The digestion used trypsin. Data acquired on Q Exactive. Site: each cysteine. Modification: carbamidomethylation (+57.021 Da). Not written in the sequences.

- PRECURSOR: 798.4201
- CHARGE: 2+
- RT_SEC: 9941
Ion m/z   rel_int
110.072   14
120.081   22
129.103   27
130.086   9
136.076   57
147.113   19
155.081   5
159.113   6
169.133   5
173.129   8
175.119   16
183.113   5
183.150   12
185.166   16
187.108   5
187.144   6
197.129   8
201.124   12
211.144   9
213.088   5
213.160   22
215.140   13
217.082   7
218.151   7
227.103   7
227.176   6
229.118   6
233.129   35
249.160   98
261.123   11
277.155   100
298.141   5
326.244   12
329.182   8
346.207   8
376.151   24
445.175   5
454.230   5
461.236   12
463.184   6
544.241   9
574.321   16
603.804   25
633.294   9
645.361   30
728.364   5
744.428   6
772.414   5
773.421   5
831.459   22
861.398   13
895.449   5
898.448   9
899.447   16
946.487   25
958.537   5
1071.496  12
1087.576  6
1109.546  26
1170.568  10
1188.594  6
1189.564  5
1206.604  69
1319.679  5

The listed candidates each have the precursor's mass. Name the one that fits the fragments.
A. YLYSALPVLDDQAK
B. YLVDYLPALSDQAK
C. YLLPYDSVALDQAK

C: YLLPYDSVALDQAK. Matched b and y ions by option: 6 for A, 6 for B and 14 for C.

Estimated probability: 0.99
Labelled peaks:
129.103  y1-18
130.086  y1-17
136.076  Y immonium
147.113  y1
159.113  internal SV-28
183.150  internal LP-28
187.108  internal SV
201.124  y2-17
211.144  internal LP
218.151  y2
227.176  internal LL
229.118  internal LD
233.129  internal PY-28
249.160  a2
261.123  internal PY
277.155  b2
329.182  y3-17
346.207  y3
376.151  internal PYD
461.236  y4
463.184  internal PYDS
574.321  y5
603.804  y11^2
633.294  internal PYDSVA
645.361  y6
744.428  y7
831.459  y8
946.487  y9
1109.546  y10
1188.594  y11-18
1206.604  y11
1319.679  y12